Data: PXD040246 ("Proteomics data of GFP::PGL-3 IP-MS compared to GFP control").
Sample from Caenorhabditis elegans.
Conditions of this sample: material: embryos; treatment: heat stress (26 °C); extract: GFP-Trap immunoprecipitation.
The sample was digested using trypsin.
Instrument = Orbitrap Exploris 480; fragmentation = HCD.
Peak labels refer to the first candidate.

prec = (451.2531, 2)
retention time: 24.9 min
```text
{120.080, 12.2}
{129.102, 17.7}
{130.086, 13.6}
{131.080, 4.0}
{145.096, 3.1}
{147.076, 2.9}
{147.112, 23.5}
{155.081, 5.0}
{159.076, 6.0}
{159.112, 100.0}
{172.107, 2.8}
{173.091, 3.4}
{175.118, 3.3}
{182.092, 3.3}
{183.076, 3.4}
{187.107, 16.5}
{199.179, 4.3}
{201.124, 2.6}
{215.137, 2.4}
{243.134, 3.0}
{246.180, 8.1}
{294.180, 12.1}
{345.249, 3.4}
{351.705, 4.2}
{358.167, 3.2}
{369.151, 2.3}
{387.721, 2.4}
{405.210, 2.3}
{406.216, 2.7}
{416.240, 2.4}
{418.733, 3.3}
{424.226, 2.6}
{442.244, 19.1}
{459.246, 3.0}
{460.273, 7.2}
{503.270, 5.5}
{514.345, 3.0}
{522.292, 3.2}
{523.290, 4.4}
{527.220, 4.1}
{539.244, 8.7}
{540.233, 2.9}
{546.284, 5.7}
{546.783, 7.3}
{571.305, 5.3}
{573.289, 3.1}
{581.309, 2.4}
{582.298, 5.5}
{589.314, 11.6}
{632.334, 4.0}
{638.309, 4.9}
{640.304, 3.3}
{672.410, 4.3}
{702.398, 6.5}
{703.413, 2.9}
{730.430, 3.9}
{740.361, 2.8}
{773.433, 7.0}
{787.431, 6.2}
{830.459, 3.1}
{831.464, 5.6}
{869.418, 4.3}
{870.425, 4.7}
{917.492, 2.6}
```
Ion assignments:
  147.11 y1 +K
  246.18 y2 +V
  345.25 y3 +V
  460.27 y4 +D
  589.31 y5 +E
  702.40 y6 +L
  351.71 y6++
  773.43 y7 +A
  129.10 y1-H2O
  130.09 y1-NH3
  571.31 y5-H2O
  182.09 b2-H2O
  183.08 b2-NH3
  539.24 b5-H2O
  540.23 b5-NH3
  638.31 b6-H2O
  172.11 a2
  442.24 precursor-H2O++
Top candidate: QALEDVVK (firm, 99%)
Mass error: +0.0 ppm | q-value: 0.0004 | Organism: Caenorhabditis elegans | Precursor neutral mass: 900.492 Da | Order not shown by the fragments: none